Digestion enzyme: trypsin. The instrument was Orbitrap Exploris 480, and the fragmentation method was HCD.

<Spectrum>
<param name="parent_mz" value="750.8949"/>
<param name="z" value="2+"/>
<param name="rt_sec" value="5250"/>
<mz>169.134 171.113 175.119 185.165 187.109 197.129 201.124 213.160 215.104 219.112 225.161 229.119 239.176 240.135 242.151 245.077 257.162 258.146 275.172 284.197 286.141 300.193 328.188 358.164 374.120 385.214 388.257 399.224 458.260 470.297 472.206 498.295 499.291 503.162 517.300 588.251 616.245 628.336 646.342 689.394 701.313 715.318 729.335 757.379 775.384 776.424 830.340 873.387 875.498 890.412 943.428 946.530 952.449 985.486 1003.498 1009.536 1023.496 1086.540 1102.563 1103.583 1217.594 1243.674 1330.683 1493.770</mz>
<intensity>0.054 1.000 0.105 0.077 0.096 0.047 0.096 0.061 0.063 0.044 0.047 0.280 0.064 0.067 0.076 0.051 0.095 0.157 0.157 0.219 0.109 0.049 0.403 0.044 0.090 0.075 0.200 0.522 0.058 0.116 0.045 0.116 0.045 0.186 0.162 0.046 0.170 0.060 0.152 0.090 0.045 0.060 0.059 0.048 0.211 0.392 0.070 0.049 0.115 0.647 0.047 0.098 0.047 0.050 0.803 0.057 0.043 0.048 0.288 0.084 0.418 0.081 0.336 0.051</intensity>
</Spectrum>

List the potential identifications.
AVLDVIDEEELQK
Estimated probability: 0.99

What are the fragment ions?
b2+	171.113
y8+	1003.498
y7+	890.412
b4+	399.224
y10+	1217.594
int(VLD)	328.188
y11+	1330.683
y9+	1102.563
int(LD)	229.119
b3+	284.197
y6+	775.384
y3+	388.257
int(DEEE)	503.162
y4+	517.300
y2-NH3+	258.146
y2+	275.172
y5+	646.342
a5+	470.297
b5+	498.295
int(DV-CO)	187.109
int(LD-CO)	201.124
y2-H2O+	257.162
int(DEE)	374.120
int(VL-CO)	185.165
int(LQ)	242.151
int(DV)	215.104
int(VL)	213.160
y5-H2O+	628.336
int(DE)	245.077
y8-H2O+	985.486
y7-NH3+	873.387
y6-H2O+	757.379
y4-H2O+	499.291
int(IDE)	358.164